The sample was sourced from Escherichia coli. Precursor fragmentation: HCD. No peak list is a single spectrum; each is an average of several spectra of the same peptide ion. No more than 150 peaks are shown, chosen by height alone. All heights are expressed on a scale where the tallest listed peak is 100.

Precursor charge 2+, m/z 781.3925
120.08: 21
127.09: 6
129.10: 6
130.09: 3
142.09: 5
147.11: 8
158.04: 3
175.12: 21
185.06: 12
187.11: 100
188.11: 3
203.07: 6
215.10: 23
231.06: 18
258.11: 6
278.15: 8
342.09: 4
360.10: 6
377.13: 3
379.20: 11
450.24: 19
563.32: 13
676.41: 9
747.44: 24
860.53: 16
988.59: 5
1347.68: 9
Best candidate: DVN(+0.98)DEQLALIATMK
Conf.: 0.99
Theoretical neutral mass: 1560.7705 Da; Intensity explained: 80%; Backbone bonds with an ion: 10 of 13; Protein match: Xaa-Pro dipeptidase (pepQ, P21165); Species: Escherichia coli; Stretches of unproven order: D1-V2, N3-E5
Assignments:
a2 187.11
y7 747.44
b2 215.10
y4 450.24
int(N(+0.98)D) 231.06
y8 860.53
y5 563.32
y3 379.20
y12 1347.68
y6 676.41
y1 147.11
y2 278.15
int(N(+0.98)D-28) 203.07
y1-18 129.10
int(EQ) 258.11
int(N(+0.98)DE) 360.10
y9 988.59
int(N(+0.98)DE-18) 342.09
y1-17 130.09
a2 iso1 188.11